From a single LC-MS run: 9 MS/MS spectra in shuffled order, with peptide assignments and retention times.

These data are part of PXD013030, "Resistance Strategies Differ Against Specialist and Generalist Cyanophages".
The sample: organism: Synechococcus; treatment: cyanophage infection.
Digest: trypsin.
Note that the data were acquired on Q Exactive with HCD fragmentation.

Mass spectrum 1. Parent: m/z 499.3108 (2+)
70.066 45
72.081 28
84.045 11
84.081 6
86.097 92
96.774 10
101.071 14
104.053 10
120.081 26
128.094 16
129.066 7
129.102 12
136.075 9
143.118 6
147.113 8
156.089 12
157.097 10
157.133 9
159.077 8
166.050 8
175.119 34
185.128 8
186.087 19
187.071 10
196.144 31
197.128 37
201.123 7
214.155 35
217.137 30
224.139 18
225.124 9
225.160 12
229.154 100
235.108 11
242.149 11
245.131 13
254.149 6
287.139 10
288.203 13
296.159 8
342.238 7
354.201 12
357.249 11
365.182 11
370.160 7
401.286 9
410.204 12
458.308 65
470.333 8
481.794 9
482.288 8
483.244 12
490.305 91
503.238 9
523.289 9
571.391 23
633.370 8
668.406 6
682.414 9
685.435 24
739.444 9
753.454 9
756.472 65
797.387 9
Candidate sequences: {"QLANLGLLR": "99%"}
Marked peaks:
  84.045 Imm-Q-17
  86.097 Imm-L/I
  101.071 a1
  157.133 internal LA-28
  175.119 y1
  185.128 internal LA
  186.087 internal AN
  214.155 a2
  224.139 b2-18
  225.124 b2-17
  242.149 b2
  288.203 y2
  296.159 b3-17
  401.286 y3
  410.204 b4-17
  458.308 y4
  490.305 p-18(2+)
  523.289 b5-17
  571.391 y5
  668.406 y6-17
  685.435 y6
  739.444 y7-17
  756.472 y7
tR = 143.5 min

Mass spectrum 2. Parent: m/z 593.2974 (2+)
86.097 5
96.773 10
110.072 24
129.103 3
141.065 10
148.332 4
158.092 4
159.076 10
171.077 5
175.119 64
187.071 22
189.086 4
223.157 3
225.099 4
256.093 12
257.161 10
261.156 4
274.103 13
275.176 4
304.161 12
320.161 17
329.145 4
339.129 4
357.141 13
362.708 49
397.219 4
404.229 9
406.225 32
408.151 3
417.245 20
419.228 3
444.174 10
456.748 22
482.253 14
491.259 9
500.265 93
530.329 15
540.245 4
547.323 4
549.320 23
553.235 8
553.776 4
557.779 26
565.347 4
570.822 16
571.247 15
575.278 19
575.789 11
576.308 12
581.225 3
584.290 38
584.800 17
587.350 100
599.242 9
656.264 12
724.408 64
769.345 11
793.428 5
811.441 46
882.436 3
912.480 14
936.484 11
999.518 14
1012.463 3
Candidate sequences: {"ADSTSHGIIER": "99%"}
Marked peaks:
  86.097 Imm-L/I
  110.072 Imm-H
  158.092 y1-17
  159.076 a2
  171.077 internal ST-18
  175.119 y1
  187.071 b2
  189.086 internal ST
  225.099 internal SH
  256.093 b3-18
  274.103 b3
  304.161 y2
  357.141 b4-18
  362.708 y6(2+)
  397.219 y7-18(2+)
  406.225 y7(2+)
  417.245 y3
  444.174 b5-18
  456.748 y8(2+)
  491.259 y9-18(2+)
  500.265 y9(2+)
  530.329 y4
  557.779 y10(2+)
  571.247 a6
  581.225 b6-18
  584.290 p-18(2+)
  587.350 y5
  599.242 b6
  656.264 b7
  724.408 y6
  769.345 b8
  793.428 y7-18
  811.441 y7
  882.436 b9
  999.518 y9
tR = 52.6 min

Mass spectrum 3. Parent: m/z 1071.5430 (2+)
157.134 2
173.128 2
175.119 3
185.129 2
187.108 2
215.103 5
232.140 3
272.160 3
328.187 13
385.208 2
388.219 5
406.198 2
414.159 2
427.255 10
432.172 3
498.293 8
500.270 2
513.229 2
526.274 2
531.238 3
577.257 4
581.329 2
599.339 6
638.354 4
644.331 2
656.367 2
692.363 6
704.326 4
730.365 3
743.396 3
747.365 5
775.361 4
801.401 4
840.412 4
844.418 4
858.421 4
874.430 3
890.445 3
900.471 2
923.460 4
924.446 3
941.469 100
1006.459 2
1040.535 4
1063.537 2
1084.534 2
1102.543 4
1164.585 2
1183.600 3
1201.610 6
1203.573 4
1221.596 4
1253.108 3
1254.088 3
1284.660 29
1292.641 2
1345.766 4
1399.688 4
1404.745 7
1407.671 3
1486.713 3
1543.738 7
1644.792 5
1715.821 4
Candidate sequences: {"DVIVATGSDPFVPPGIETDGR": "99%"}
Marked peaks:
  175.119 y1
  187.108 a2
  215.103 b2
  232.140 y2
  272.160 internal VAT
  328.187 b3
  427.255 b4
  498.293 b5
  577.257 y5
  581.329 b6-18
  599.339 b6
  638.354 b7-18
  656.367 b7
  743.396 b8
  747.365 y7
  840.412 b9-18
  844.418 y8
  858.421 b9
  923.460 y9-18
  924.446 y9-17
  941.469 y9
  1040.535 y10
  1084.534 b11-18
  1102.543 b11
  1183.600 b12-18
  1201.610 b12
  1284.660 y12
  1399.688 y13
  1486.713 y14
  1543.738 y15
  1644.792 y16
  1715.821 y17
tR = 180.7 min

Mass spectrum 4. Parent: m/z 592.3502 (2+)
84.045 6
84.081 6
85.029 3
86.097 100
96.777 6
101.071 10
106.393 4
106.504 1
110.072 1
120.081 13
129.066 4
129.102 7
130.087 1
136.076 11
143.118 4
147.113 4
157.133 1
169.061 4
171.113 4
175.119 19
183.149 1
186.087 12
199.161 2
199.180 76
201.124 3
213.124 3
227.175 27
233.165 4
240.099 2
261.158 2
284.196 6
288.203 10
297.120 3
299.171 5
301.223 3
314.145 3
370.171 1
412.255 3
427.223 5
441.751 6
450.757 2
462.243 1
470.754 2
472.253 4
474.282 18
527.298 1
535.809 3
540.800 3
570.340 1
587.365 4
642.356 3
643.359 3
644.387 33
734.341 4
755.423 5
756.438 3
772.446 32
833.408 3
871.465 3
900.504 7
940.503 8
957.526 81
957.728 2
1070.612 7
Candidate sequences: {"LLGQQGLWIR": "99%"}
Marked peaks:
  84.045 Imm-Q-17
  86.097 Imm-L/I
  101.071 Imm-Q
  143.118 internal LG-28
  171.113 internal LG
  175.119 y1
  186.087 internal GQ
  199.180 a2
  227.175 b2
  284.196 b3
  288.203 y2
  299.171 internal LGQ
  314.145 internal GQQ
  412.255 b4
  450.757 y7(2+)
  470.754 y8-17(2+)
  474.282 y3
  527.298 y9-17(2+)
  535.809 y9(2+)
  570.340 y4-17
  587.365 y4
  644.387 y5
  755.423 y6-17
  772.446 y6
  900.504 y7
  940.503 y8-17
  957.526 y8
  1070.612 y9
tR = 158.0 min

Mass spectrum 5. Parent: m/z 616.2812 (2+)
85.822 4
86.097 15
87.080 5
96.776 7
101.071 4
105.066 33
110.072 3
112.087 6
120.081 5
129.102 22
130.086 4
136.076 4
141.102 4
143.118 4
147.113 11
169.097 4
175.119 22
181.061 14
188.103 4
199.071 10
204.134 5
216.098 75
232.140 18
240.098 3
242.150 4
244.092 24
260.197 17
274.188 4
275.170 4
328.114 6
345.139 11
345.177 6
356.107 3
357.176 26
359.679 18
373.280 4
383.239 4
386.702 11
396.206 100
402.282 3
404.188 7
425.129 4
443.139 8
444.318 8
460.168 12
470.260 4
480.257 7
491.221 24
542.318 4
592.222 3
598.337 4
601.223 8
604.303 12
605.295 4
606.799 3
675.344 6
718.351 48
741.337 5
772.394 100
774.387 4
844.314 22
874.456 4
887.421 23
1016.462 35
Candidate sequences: {"SQEDPALSGDGR": "99%"}
Marked peaks:
  86.097 Imm-L/I
  101.071 Imm-Q
  112.087 Imm-R-17
  141.102 internal PA-28
  169.097 internal PA
  175.119 y1
  188.103 a2
  199.071 b2-17
  216.098 b2
  232.140 y2
  328.114 b3-17
  345.139 b3
  386.702 y8(2+)
  404.188 y4
  443.139 b4-17
  460.168 b4
  491.221 y5
  604.303 y6
  675.344 y7
  741.337 b7
  772.394 y8
  887.421 y9
  1016.462 y10
tR = 58.6 min

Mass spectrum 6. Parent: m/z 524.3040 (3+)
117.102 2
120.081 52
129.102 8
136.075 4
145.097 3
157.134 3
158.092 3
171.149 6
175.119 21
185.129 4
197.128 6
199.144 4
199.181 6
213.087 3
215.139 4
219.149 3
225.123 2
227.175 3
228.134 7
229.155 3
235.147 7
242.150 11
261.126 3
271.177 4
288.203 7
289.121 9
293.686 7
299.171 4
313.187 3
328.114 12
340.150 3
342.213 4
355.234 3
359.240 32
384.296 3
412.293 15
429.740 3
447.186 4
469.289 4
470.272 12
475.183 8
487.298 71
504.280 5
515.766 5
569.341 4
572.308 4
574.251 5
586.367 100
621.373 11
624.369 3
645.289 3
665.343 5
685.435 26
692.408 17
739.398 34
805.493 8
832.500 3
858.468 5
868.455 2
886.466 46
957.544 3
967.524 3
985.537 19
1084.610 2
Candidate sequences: {"KLGLPDDFVVQAIR": "99%"}
Marked peaks:
  120.081 Imm-F
  157.134 internal AI-28
  158.092 y1-17
  171.149 internal VV-28
  175.119 y1
  185.129 internal AI
  199.144 internal VV
  213.087 internal PD
  228.134 internal VQ
  271.177 y2-17
  288.203 y2
  293.686 y5(2+)
  299.171 internal VQA
  313.187 internal QAI
  328.114 internal PDD
  342.213 y3-17
  359.240 y3
  384.296 a4
  412.293 b4
  469.289 y4-18
  470.272 y4-17
  475.183 internal PDDF
  487.298 y4
  569.341 y5-17
  574.251 internal PDDFV
  586.367 y5
  624.369 b6
  685.435 y6
  739.398 b7
  832.500 y7
  858.468 a8
  868.455 b8-18
  886.466 b8
  957.544 a9
  967.524 b9-18
  985.537 b9
  1084.610 b10
tR = 175.9 min

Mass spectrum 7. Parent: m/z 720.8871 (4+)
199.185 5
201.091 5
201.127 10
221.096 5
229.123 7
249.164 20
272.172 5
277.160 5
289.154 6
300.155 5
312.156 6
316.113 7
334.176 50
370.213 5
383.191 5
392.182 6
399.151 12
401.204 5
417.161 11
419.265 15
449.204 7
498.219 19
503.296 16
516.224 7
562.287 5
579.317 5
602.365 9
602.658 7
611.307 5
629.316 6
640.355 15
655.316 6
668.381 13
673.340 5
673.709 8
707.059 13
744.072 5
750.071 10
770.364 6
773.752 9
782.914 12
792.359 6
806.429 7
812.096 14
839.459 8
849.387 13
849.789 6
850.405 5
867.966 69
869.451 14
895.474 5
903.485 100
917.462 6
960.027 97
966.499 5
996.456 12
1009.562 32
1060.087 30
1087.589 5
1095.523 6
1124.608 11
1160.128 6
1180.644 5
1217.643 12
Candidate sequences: {"LGYIDAETVIAGLNDRPELTHVAVTGR": "99%"}
Marked peaks:
  300.155 internal IDA
  316.113 internal DAE
  334.176 b3
  370.213 y7(2+)
  392.182 internal YID
  401.204 internal AETV
  417.161 internal DAET
  449.204 internal GYID
  503.296 y5
  562.287 b5
  602.365 y6
  602.658 y17(3+)
  640.355 y18(3+)
  668.381 y12(2+)
  707.059 y20(3+)
  750.071 y21(3+)
  773.752 y22(3+)
  782.914 y14(2+)
  812.096 y23(3+)
  839.459 y15(2+)
  849.789 y24(3+)
  867.966 y16(2+)
  903.485 y17(2+)
  960.027 y18(2+)
  1009.562 y19(2+)
  1060.087 y20(2+)
  1124.608 y21(2+)
  1160.128 y22(2+)
  1217.643 y23(2+)
tR = 198.7 min

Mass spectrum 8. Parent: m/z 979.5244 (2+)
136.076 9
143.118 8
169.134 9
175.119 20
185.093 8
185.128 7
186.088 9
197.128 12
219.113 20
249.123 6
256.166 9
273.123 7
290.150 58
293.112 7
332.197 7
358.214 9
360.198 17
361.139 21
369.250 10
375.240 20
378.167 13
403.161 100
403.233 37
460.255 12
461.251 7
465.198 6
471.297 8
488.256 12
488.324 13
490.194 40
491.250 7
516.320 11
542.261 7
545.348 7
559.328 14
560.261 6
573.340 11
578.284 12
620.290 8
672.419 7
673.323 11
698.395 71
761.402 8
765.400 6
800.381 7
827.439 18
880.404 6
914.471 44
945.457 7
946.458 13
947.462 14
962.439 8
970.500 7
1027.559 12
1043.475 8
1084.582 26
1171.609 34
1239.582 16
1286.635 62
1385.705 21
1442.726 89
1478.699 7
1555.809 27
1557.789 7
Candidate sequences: {"FAALLGVDSGLSEPIQGQR": "99%"}
Marked peaks:
  175.119 y1
  185.128 internal AL
  186.088 internal QG
  219.113 b2
  256.166 internal AAL
  290.150 b3
  360.198 y3
  369.250 internal AALL
  375.240 a4
  403.233 b4
  488.256 y4
  488.324 a5
  516.320 b5
  545.348 a6
  573.340 b6
  698.395 y6
  827.439 y7
  914.471 y8
  1027.559 y9
  1084.582 y10
  1171.609 y11
  1286.635 y12
  1385.705 y13
  1442.726 y14
  1555.809 y15
tR = 175.9 min

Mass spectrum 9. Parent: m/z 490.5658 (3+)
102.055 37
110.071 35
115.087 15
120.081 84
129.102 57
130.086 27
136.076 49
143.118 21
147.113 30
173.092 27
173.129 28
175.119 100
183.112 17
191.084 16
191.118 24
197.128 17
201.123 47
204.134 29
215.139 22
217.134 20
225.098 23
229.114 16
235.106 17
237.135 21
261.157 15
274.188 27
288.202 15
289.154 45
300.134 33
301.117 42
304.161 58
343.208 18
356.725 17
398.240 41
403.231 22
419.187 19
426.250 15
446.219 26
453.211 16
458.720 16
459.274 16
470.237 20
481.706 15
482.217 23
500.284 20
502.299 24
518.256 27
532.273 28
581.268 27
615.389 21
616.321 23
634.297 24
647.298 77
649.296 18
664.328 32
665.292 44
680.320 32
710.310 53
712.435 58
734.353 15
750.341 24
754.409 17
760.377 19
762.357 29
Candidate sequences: {"HVDTQEIDLDER": "99%"}
Marked peaks:
  102.055 Imm-E
  110.071 Imm-H
  175.119 y1
  237.135 b2
  304.161 y2
  419.187 y3
  453.211 b4
  532.273 y4
  581.268 b5
  647.298 y5
  710.310 b6
  760.377 y6
tR = 91.5 min